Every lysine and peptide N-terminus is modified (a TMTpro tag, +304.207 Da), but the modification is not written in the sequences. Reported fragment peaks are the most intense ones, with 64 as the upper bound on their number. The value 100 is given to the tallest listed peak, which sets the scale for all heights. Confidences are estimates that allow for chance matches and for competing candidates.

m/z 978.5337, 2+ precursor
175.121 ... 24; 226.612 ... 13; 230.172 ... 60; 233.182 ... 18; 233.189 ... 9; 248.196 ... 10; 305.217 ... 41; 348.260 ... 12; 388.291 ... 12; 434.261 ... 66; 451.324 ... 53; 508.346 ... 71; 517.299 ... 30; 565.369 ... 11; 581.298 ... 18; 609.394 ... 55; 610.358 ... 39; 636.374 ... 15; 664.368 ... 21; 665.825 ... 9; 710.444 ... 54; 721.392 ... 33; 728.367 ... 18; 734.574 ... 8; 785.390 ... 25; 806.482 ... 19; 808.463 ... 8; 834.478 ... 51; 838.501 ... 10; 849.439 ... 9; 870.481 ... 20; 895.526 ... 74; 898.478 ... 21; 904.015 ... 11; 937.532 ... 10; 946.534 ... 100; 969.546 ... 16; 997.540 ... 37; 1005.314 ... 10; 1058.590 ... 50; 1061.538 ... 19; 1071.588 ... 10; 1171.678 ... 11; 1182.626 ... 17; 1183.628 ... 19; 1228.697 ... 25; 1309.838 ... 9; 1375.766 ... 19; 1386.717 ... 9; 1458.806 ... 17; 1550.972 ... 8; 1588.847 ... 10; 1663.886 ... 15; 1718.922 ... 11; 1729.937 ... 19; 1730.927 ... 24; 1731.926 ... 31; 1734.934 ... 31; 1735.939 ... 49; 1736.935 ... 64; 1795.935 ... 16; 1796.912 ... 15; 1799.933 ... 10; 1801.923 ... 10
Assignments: cleaved tag (305.217), b1 (434.261), y1 (451.324), y2 (508.346), b2-CH4SO (517.299), b2 (581.298), y3 (609.394), b3-CH4SO (664.368), y4 (710.444), b4-CH4SO (721.392), b3 (728.367), b4 (785.390), b5-CH4SO (834.478), y5 (838.501), a5 (870.481), y6 (895.526), b5 (898.478), prec-CH4SO^2+ (946.534), b6-CH4SO (997.540), y7 (1058.590), b6 (1061.538), y8 (1171.678), b8-CH4SO (1182.626), b8-CH4SO M+1 (1183.628), y9 (1228.697), y10 (1375.766), y11-CH4SO (1458.806)
Match: EM[Oxidation]FGLYGQTTGK
Estimated confidence: very strong
Chemical formula: C75[13C]14H140N16[15N]4O26S | Monoisotopic mass: 1955.0319 Da | Precursor mass error: +10.7 ppm | Explained intensity: 60% | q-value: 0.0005 | Species: Mus musculus | Order taken from the database: none

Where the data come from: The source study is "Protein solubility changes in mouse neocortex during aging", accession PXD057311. Material from Mus musculus was analysed. Experimental condition: run type: fraction series; material: neocortex; fraction: basic pH fraction 20. The enzyme used for digestion was trypsin. Run on Orbitrap Exploris 480, fragmented with HCD.